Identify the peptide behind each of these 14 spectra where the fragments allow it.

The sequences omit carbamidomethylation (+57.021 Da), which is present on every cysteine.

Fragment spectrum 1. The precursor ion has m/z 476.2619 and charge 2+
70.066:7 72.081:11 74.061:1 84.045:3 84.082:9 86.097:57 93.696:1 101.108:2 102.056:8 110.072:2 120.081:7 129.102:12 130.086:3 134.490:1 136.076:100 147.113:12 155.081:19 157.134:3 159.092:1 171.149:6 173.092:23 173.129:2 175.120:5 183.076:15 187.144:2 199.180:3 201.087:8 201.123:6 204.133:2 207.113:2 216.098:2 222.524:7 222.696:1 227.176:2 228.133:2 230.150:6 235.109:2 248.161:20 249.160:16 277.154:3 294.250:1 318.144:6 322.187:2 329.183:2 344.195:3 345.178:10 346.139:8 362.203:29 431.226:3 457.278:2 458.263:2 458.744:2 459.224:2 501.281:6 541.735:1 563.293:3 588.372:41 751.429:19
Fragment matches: 147.113 [y1 +K], 248.161 [y2 +T], 362.203 [y3 +N], 588.372 [y5 +LL], 751.429 [y6 +Y], 201.087 [b2 +EA], 129.102 [y1-H2O], 130.086 [y1-NH3], 230.150 [y2-H2O], 344.195 [y3-H2O], 345.178 [y3-NH3], 457.278 [y4-H2O], 458.263 [y4-NH3], 183.076 [b2-H2O], 346.139 [b3-H2O], 459.224 [b4-H2O], 102.056 [a1], 173.092 [a2], 199.180 [int LL-CO], 207.113 [int AY-CO], 216.098 [int NT], 227.176 [int LL], 228.133 [int LN], 235.109 [int AY], 249.160 [int YL-CO], 277.154 [int YL], 329.183 [int LNT], 74.061 [imm T], 84.045 [imm E-H2O], 84.082 [imm K-NH3], 86.097 [imm L/I], 101.108 [imm K], 136.076 [imm Y]
Best candidate: EAYLLNTK, good
Calculated monoisotopic mass: 950.5073 Da | Backbone bonds with an ion: 5 of 7 | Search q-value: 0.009 | From protein: Peptide hydrolase (BJF96_g2107, A0A2J8CBT3) | Position in protein: 434-441

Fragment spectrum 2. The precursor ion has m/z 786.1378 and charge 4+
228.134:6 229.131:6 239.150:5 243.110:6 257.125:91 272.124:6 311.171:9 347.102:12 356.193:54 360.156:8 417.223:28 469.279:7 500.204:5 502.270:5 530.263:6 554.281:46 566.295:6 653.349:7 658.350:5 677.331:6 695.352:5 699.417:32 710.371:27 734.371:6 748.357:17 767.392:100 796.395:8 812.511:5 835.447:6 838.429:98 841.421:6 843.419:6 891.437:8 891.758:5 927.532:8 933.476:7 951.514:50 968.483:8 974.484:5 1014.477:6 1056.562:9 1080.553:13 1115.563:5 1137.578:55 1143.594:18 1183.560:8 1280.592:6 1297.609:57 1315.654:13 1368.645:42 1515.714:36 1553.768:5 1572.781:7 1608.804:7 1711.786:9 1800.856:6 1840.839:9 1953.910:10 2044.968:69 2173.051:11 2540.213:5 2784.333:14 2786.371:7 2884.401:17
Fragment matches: no assignments
Best candidate: unassigned

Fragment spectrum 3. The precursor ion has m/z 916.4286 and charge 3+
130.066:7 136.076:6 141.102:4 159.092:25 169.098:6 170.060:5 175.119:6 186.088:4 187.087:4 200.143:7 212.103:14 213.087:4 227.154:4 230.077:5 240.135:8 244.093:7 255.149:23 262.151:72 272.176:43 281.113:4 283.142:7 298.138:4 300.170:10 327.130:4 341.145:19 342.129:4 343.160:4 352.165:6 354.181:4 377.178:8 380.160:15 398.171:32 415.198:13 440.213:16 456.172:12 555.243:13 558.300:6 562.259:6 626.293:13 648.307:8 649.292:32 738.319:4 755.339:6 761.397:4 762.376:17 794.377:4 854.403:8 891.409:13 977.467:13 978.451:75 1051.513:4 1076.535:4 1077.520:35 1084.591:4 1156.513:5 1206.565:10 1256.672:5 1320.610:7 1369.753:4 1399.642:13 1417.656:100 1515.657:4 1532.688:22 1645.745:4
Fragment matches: no assignments
Best candidate: no confident match

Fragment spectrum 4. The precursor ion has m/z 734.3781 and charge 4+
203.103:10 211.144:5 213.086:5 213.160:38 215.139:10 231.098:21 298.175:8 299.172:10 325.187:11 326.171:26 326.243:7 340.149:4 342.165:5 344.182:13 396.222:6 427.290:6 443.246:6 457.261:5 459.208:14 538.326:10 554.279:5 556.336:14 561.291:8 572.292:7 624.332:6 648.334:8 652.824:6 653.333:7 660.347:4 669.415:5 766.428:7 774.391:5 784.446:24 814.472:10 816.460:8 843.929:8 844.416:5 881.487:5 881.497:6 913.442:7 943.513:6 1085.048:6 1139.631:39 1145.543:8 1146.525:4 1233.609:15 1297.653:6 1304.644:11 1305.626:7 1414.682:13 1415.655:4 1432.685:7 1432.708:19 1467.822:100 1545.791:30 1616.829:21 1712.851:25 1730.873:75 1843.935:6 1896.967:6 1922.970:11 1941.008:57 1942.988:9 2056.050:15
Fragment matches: no assignments
Best candidate: unidentified

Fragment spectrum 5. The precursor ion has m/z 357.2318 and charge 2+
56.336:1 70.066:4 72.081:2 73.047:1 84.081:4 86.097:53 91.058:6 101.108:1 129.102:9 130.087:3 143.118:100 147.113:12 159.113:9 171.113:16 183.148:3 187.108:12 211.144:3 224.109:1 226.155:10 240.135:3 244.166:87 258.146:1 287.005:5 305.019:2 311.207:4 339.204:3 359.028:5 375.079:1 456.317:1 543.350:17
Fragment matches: 147.113 [y1 +K], 244.166 [y2 +P], 456.317 [y4 +VI], 543.350 [y5 +S], 171.113 [b2 +GL], 258.146 [b3 +S], 129.102 [y1-H2O], 130.087 [y1-NH3], 226.155 [y2-H2O], 240.135 [b3-H2O], 339.204 [b4-H2O], 143.118 [a2], 159.113 [int SV-CO], 183.148 [int IP-CO], 187.108 [int SV], 211.144 [int IP], 70.066 [imm P], 72.081 [imm V], 84.081 [imm K-NH3], 86.097 [imm L/I], 101.108 [imm K]
Best candidate: GLSVIPK, fair

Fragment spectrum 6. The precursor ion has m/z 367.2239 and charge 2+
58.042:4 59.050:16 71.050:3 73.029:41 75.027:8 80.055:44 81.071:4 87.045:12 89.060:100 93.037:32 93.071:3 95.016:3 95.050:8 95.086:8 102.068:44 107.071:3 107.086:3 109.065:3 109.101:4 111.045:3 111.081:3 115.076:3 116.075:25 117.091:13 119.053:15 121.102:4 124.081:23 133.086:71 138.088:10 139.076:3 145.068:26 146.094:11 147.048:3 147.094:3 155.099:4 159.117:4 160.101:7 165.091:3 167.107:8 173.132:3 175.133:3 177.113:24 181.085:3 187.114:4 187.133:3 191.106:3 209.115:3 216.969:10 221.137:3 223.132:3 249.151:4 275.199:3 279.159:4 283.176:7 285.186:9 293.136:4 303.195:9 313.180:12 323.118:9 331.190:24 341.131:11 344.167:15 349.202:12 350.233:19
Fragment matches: no assignments
Best candidate: no peptide assigned

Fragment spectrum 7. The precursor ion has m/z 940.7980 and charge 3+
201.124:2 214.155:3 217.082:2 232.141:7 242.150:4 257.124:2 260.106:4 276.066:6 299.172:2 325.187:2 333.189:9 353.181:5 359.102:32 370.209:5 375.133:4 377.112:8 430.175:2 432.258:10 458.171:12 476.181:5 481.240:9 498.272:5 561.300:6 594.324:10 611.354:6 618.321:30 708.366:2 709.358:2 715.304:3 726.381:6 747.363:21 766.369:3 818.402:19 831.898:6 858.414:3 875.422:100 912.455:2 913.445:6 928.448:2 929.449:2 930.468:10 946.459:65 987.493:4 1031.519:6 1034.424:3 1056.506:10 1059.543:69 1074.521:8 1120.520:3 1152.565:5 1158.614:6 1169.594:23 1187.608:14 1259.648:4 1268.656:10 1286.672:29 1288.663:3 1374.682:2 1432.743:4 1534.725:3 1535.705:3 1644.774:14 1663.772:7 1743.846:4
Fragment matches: no assignments
Best candidate: no peptide assigned

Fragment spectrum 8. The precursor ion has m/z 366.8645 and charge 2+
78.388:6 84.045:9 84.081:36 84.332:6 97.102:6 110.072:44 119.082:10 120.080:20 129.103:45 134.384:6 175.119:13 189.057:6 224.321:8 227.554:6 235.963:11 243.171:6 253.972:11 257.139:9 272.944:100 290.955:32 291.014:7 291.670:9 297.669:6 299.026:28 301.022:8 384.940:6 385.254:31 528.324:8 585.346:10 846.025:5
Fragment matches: no assignments
Best candidate: unassigned

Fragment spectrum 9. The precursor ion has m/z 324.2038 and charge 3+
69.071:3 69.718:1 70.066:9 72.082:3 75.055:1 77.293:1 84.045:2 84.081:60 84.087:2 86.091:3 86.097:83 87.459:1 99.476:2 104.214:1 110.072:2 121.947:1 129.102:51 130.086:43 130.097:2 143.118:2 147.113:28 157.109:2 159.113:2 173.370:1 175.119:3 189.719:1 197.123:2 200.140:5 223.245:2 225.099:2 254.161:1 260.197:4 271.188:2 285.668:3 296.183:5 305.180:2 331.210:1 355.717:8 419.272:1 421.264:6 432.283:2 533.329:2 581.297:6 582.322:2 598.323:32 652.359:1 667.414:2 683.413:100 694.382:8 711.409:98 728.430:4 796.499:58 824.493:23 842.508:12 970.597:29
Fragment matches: 147.113 [y1 +K], 260.197 [y2 +I], 157.109 [b2²⁺ +RR], 598.323 [b5 +PMG], 711.409 [b6 +L], 824.493 [b7 +I], 129.102 [y1-H2O], 130.086 [y1-NH3], 296.183 [b2-NH3], 197.123 [b3-NH3²⁺], 581.297 [b5-NH3], 694.382 [b6-NH3], 683.413 [a6], 796.499 [a7], 970.597 [parent], 254.161 [int RP], 70.066 [imm P], 84.081 [imm K-NH3], 86.097 [imm L/I]
Best candidate: RRPMGLIK, fair

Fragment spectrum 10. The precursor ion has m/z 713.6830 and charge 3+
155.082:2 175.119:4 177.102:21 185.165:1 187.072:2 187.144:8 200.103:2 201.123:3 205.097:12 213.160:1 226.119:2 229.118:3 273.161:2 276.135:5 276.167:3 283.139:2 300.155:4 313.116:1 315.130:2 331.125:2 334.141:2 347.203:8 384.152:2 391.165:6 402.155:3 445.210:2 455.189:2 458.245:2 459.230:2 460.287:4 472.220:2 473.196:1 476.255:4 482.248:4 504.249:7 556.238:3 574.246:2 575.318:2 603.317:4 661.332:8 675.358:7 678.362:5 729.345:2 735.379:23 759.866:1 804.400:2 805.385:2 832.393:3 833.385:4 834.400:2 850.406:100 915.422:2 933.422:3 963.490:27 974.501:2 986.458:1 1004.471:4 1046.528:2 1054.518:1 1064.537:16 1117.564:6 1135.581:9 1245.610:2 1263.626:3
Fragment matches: no assignments
Best candidate: no peptide assigned

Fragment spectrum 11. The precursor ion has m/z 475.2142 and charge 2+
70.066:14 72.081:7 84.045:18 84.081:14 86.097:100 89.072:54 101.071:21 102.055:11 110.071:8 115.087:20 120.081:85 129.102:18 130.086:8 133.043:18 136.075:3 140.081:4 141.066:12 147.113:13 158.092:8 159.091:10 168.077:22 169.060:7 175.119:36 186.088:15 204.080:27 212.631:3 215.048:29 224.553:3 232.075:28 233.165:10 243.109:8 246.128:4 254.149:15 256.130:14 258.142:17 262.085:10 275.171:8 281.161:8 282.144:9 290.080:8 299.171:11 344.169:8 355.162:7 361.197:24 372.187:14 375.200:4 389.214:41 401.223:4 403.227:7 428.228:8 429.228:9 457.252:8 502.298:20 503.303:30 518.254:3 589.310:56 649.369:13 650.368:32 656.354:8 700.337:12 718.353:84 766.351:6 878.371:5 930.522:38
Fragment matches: 175.119 [y1 +R], 361.197 [y2 +W], 589.310 [y4 +DL], 718.353 [y5 +E], 232.075 [b2 +AC], 158.092 [y1-NH3], 344.169 [y2-NH3], 457.252 [y3-NH3], 700.337 [y5-H2O], 204.080 [a2], 84.045 [imm E-H2O], 86.097 [imm L/I], 102.055 [imm E], 133.043 [imm C(cam)], 159.091 [imm W]
Best candidate: ACEDLWR, good
Calculated monoisotopic mass: 948.4124 Da | Backbone bonds with an ion: 4 of 6 | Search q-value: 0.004 | From protein: UDP-glucose 4-epimerase (BJF96_g8849, A0A2J8E370) | Position in protein: 340-346

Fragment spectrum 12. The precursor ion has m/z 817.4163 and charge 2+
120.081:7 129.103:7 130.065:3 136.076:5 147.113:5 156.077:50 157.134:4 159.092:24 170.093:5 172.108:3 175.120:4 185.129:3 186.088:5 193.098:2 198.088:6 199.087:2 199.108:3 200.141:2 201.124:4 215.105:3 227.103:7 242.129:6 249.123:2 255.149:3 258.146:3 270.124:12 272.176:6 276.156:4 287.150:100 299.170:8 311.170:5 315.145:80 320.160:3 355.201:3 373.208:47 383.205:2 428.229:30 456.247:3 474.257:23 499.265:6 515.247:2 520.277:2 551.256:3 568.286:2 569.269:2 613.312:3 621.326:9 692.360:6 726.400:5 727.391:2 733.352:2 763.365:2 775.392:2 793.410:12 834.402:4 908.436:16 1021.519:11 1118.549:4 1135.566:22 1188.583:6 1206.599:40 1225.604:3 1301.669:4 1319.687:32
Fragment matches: no assignments
Best candidate: unidentified

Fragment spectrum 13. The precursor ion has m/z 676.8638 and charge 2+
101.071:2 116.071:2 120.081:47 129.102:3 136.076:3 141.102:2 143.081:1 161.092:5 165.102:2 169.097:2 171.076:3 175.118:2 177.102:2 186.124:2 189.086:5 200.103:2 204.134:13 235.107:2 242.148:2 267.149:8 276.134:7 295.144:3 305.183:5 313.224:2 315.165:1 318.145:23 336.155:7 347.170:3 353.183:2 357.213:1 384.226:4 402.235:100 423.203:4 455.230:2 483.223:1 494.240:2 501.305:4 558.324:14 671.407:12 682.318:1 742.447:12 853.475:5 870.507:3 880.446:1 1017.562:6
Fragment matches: no assignments
Best candidate: unknown

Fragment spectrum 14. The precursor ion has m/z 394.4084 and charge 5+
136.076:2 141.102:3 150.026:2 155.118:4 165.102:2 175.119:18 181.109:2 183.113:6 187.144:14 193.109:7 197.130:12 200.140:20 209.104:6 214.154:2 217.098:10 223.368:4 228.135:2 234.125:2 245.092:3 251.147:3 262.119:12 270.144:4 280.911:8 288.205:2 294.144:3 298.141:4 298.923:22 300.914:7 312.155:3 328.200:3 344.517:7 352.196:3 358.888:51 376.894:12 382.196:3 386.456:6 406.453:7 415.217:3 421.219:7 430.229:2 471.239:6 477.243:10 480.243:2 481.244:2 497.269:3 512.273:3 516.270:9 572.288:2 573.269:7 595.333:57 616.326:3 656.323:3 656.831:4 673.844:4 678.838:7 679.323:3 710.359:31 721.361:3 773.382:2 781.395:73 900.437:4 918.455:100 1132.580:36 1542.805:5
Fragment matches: no assignments
Best candidate: unidentified

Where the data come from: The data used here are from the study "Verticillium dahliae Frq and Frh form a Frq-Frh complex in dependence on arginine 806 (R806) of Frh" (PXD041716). Organism(s): Verticillium dahliae JR2. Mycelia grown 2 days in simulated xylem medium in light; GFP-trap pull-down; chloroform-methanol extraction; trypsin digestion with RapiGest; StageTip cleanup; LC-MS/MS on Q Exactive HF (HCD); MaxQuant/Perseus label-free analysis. Digestion enzyme: trypsin. Acquisition was done on Q Exactive HF. Processing: isotope clusters collapsed and converted to charge 1; other peaks left as measured.